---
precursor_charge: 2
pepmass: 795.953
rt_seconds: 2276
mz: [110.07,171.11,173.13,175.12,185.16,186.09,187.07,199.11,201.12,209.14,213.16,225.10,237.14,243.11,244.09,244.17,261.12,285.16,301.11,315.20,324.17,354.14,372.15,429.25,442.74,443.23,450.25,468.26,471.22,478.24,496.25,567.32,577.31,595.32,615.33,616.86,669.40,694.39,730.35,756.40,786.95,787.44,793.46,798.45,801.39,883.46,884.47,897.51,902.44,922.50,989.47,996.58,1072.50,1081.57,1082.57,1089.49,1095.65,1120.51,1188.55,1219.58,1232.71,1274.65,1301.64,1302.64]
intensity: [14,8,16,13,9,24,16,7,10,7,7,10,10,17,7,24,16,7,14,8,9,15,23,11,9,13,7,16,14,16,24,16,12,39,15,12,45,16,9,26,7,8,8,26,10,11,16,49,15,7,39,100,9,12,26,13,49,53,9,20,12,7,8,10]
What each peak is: Imm-H (110.07), internal AV (171.11), internal LS-CO (173.13), y1 (175.12), internal LS (201.12), internal HV-CO (209.14), internal SH (225.10), internal HV (237.14), a3 (244.17), internal AVN (285.16), internal SHV (324.17), a5 (468.26), b5-H2O (478.24), b5 (496.25), a6 (567.32), b6-H2O (577.31), b6 (595.32), y11^2 (616.86), y6 (669.40), b7 (694.39), precursor-H2O^2 (786.95), precursor-NH3^2 (787.44), b8 (793.46), y7 (798.45), y8 (897.51), b9 (922.50), y9 (996.58), y10 (1095.65), y11 (1232.71)
Peptide: GTLSHVVVEPIAVNR
Estimated probability: 98%
Mods: none
Chemical formula: C70H119N21O21
Calculated monoisotopic mass: 1589.8889 Da
Share of listed intensity explained: 53%
Bonds covered: 7 of 14
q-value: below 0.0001
Protein match: Large ribosomal subunit protein uL6 (rplF, Q0RRQ6)
Residues whose order the peaks leave open: G1-S4, P10-N14

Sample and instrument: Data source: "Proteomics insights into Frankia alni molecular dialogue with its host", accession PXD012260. Sample origin: Frankia alni ACN14a. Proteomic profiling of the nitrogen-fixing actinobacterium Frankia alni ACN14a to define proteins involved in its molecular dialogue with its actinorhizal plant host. Sample conditions: strain: ACN14a. The digesting enzyme was trypsin. Spectra from Q Exactive.